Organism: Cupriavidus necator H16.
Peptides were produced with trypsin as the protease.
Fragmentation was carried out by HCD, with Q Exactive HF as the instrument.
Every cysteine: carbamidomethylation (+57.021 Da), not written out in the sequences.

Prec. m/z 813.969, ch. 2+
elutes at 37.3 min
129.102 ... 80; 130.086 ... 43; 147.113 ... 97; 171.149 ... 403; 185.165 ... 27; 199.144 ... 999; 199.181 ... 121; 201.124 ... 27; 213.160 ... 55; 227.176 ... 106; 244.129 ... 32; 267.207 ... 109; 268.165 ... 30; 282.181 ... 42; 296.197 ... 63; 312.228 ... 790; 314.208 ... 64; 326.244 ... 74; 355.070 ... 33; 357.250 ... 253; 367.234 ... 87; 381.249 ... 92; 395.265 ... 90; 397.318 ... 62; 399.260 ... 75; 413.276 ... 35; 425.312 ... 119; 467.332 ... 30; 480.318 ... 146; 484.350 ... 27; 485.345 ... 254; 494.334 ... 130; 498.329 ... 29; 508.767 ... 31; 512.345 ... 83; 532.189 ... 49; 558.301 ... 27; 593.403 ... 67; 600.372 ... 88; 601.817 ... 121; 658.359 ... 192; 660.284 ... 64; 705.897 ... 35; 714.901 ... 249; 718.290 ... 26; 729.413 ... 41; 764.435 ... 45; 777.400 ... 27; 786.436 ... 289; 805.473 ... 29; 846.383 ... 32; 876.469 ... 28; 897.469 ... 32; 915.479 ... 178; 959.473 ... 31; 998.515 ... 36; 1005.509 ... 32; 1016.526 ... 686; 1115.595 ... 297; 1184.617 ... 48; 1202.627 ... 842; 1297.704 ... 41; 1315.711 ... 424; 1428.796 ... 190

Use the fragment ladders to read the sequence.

From precursor m/z 813.969 and charge 2+, the neutral mass comes to 1625.923 Da.

Reading the y ions from the C-terminus, with water plus a proton (19.018) as the start:
y1 147.113: +128.095 = K
y3 357.250: +210.137 = a gap, perhaps L/I + P
y4 485.345: +128.095 = K
y5 600.372: +115.027 = D
y6 729.413: +129.041 = E
y7 786.436: +57.023 = G
y8 915.479: +129.043 = E
y9 1016.526: +101.047 = T
y10 1115.595: +99.069 = V
y11 1202.627: +87.032 = S
y12 1315.711: +113.084 = L/I
y13 1428.796: +113.085 = L/I
Difference between MH+ and the last y ion: 198.13 = maybe V + V

The b ions, taken from the N-terminus, build up from a proton (1.007):
b2 199.144: +198.137 = maybe V + V
b3 312.228: +113.084 = L/I
b4 425.312: +113.084 = L/I
b5 512.345: +87.033 = S

That gives [198.137]LLSVTEGEDK[210.137]K; these steps do not settle the rest. Leu and Ile weigh the same, so both are written L.

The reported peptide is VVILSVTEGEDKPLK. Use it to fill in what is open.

198.137 = VV (calculated 198.137)
210.137 = PL (calculated 210.137)
Its calculated mass is 1625.924 Da, and the precursor gives 1625.923.

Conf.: high, 99%
Fragment assignments: 199.144 [b2], 1202.627 [y11], 312.228 [b3], 1016.526 [y9], 1315.711 [y12], 171.149 [a2], 1115.595 [y10], 786.436 [y7], 485.345 [y4], 357.250 [y3], 714.901 [y13^2], 658.359 [y12^2], 1428.796 [y13], 915.479 [y8], 494.334 [b5-18], 601.817 [y11^2], 199.181 [internal-IL-28], 425.312 [b4], 227.176 [internal-IL], 147.113 [y1], 600.372 [y5], 512.345 [b5], 129.102 [y1-18], 326.244 [internal-VIL], 593.403 [b6-18], 314.208 [internal-ILS], 296.197 [internal-ILS-18], 397.318 [a4], 213.160 [internal-VI], 1184.617 [y11-18], 764.435 [y14^2], 130.086 [y1-17], 1297.704 [y12-18], 729.413 [y6], 998.515 [y9-18], 413.276 [internal-VILS], 705.897 [y13-18^2], 897.469 [y8-18], 244.129 [internal-DK], 508.767 [y9^2], 467.332 [y4-18], 558.301 [y10^2], 185.165 [internal-VI-28], 484.350 [a5], 201.124 [internal-LS]